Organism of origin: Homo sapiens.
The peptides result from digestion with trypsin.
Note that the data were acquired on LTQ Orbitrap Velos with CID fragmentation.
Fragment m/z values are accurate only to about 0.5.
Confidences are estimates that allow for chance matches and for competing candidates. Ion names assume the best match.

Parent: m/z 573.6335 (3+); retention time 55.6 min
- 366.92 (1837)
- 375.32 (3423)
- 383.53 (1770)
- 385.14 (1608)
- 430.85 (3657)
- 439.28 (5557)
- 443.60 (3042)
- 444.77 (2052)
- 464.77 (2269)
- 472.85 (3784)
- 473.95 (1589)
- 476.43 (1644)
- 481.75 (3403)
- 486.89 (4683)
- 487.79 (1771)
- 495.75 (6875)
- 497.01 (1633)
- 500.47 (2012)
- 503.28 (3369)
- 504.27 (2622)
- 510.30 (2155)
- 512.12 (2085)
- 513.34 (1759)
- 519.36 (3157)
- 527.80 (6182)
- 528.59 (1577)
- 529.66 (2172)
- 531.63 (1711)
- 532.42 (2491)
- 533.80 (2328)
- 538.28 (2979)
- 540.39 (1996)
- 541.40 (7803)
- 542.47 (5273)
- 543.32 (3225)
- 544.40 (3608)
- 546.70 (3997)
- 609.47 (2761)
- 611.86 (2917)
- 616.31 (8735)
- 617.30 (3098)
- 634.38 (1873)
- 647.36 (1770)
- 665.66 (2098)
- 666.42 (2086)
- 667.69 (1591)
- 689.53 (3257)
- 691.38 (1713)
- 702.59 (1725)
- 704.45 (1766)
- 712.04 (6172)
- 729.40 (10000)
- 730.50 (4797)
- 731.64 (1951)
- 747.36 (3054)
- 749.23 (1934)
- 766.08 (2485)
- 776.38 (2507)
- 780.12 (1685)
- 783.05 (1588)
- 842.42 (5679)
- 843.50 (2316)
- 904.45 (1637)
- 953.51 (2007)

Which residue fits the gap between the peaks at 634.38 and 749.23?
The two peaks differ by 114.85; this matches aspartate (D), residue mass 115.03.

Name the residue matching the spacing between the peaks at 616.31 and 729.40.
That is a gap of 113.09, so it matches leucine or isoleucine (L/I) (residue mass 113.08).

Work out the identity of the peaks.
{"375.32": "b6(2+)", "439.28": "b7(2+)", "495.75": "b8(2+)", "503.28": "y4", "611.86": "y10(2+)", "616.31": "y5", "617.30": "y5 M+1", "634.38": "b5", "712.04": "y12(2+)", "729.40": "y6", "730.50": "y6 M+1", "747.36": "b12(2+)", "749.23": "b6", "780.12": "y13(2+)", "783.05": "b13(2+)", "842.42": "y7", "843.50": "y7 M+1"}

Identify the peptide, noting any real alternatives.
C(cam)K(+8)AEHDQLLLNYAK(+8) (0.99)